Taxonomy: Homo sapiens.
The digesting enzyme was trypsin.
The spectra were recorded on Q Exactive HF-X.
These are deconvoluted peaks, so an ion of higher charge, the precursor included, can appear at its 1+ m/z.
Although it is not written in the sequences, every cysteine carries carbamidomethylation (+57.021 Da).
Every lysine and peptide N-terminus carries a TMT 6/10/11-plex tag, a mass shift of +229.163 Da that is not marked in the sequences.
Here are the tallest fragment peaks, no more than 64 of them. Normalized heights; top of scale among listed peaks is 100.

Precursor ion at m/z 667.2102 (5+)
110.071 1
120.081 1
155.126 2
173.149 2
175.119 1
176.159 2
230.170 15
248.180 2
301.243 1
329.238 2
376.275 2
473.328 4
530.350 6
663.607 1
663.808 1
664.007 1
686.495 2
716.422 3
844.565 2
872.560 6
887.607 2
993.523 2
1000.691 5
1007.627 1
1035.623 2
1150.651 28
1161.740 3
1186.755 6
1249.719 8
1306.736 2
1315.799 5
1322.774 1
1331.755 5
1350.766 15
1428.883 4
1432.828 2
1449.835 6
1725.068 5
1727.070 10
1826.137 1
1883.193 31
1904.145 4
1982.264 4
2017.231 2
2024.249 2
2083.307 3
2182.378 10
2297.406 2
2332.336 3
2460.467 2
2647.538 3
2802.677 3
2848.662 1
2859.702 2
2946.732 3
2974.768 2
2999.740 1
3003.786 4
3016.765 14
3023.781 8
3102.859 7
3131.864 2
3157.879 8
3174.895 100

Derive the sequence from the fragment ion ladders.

The 5+ precursor at m/z 667.2102 corresponds to a neutral mass of 3331.015 Da.

y ions, from the C-terminus, starting at water plus a proton (19.018):
y1 376.275: +357.257 = K(+229.16)
y2 473.328: +97.053 = P
y3 530.350: +57.022 = G
y4 887.607: +357.257 = K(+229.16)
y5 1000.691: +113.084 = L/I
y 1186.755: +186.064 = a gap, perhaps W, or A + D, or E + G
y 1315.799: +129.044 = E
y 1428.883: +113.084 = L/I
y 1883.193: +454.310 = a gap, perhaps K(+229.16) + P
y 1982.264: +99.071 = V
y 2083.307: +101.043 = T
y 2182.378: +99.071 = V
y 2297.406: +115.028 = D
y 2460.467: +163.061 = Y
y 3003.786: +543.319 = a gap, perhaps K(+229.16) + W
Mass difference, last y ion to MH+: 328.24 = V with the terminal +229.16

The b ladder begins at 1.007 (a proton) and is read from the N-terminus:
b1 329.238: +328.231 = V with the terminal +229.16
b2 686.495: +357.257 = K(+229.16)
b 872.560: +186.065 = a gap, perhaps W, or A + D, or E + G
b 1035.623: +163.063 = Y
b 1150.651: +115.028 = D
b 1249.719: +99.068 = V
b 1350.766: +101.047 = T
b 1449.835: +99.069 = V
b 1904.145: +454.310 = a gap, perhaps K(+229.16) + P
b 2017.231: +113.086 = L/I
b 2332.336: +315.105 = a gap, perhaps E + W
b 2802.677: +470.341 = a gap, perhaps K(+229.16) + L/I
b 2859.702: +57.025 = G
From the end of the b ladder to the whole peptide (MH+, less water): 454.31 = a gap, perhaps K(+229.16) + P

Combined: VK{186.065}YDVTV{454.310}LE{186.064}LKGPK. These steps give only the mass of each gap. L stands for leucine or isoleucine, which have the same mass.

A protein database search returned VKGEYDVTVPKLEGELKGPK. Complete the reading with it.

The gap of 186.065 is GE, calculated 186.064.
The gap of 454.310 is PK(tmt), calculated 454.311.
The gap of 186.064 is GE, calculated 186.064.
Peptide mass: 3331.014 Da (calculated).

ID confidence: high
Annotated peaks:
- y1, 376.275
- y2, 473.328
- y3, 530.350
- y4, 887.607
- y5, 1000.691
- y7, 1186.755
- y8, 1315.799
- y9, 1428.883
- y11, 1883.193
- y12, 1982.264
- y13, 2083.307
- y14, 2182.378
- y15, 2297.406
- y16, 2460.467
- y19, 3003.786
- b1, 329.238
- b2, 686.495
- b4, 872.560
- b5, 1035.623
- b6, 1150.651
- b7, 1249.719
- b8, 1350.766
- b9, 1449.835
- b11, 1904.145
- b12, 2017.231
- b15, 2332.336
- b17, 2802.677
- b18, 2859.702
- b9-H2O^2, 716.422
- a1, 301.243
- a4, 844.565
- a5, 1007.627
- a8, 1322.774
- precursor-H2O^5, 663.607
- precursor-NH3^5, 663.808
- cleaved tag, 230.170
- precursor-NH3^5 M+1, 664.007